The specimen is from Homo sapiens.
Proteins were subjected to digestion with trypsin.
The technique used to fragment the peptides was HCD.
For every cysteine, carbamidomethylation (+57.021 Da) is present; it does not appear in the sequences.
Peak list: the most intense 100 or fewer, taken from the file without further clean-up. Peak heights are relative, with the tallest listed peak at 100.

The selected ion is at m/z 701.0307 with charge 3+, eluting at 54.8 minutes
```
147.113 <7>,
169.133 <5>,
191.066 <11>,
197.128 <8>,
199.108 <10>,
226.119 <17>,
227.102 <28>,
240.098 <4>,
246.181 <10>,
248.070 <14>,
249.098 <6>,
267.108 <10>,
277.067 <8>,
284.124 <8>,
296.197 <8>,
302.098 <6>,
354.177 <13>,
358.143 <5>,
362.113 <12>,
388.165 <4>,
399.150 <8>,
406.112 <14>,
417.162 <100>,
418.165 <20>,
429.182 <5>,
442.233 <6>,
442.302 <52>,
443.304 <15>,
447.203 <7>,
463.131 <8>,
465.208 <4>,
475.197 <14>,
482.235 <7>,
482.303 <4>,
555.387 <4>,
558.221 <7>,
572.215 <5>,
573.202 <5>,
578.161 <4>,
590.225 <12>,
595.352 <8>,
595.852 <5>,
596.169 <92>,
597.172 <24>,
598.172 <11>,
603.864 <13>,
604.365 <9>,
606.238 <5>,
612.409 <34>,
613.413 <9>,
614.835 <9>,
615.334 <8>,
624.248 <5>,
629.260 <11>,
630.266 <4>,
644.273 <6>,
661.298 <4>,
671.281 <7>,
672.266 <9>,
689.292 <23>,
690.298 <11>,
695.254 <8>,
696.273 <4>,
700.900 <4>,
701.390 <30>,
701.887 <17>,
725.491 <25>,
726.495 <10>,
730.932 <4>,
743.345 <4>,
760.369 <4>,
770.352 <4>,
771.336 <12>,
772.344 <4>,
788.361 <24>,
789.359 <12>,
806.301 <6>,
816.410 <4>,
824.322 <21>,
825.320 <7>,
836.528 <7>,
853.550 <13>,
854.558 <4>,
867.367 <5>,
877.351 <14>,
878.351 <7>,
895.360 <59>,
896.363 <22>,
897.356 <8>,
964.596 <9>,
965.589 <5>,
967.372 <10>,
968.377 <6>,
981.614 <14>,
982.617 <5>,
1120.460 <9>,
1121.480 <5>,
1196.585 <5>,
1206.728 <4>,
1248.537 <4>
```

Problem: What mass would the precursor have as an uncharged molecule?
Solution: It is 2100.070 Da, since (m/z − 1.00728) × 3 gives that value.

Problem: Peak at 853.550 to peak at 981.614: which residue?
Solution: The gap amounts to 128.064; the matching residue is glutamine (Q) at residue mass 128.059.

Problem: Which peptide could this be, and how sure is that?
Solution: EHPEMAEAPQQQLGIPVVK [high]

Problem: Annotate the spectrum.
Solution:
- y1, 147.113
- y2, 246.181
- y4, 442.302
- y5, 555.387
- y6, 612.409
- y7, 725.491
- y8, 853.550
- y9, 981.614
- y11, 1206.728
- y11 2+, 603.864
- b2, 267.108
- b5, 624.248
- b7, 824.322
- b8, 895.360
- b10, 1120.460
- b11, 1248.537
- y8-NH3, 836.528
- y9-NH3, 964.596
- y11-NH3 2+, 595.352
- b2-H2O, 249.098
- b4-H2O, 475.197
- b5-H2O, 606.238
- b8-H2O, 877.351
- a8, 867.367
- int PVV, 296.197
- int PQQ, 354.177
- int PEM, 358.143
- int PEMA, 429.182
- int PQQQ, 482.235
- int PEMAE, 558.221
- int PEMAEA, 629.260
- y4 isotope, 443.304
- y11-NH3 2+ isotope, 595.852
- y11 2+ isotope, 604.365
- y6 isotope, 613.413
- int PEMAEA isotope, 630.266
- y7 isotope, 726.495
- b7 isotope, 825.320
- y8 isotope, 854.558
- b8-H2O isotope, 878.351
- b8 isotope, 896.363
- y9 isotope, 982.617

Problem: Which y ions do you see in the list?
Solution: y1, y2, y4, y5, y6, y7, y8, y9 and y11.

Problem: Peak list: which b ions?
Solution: b2, b5, b7, b8, b10 and b11.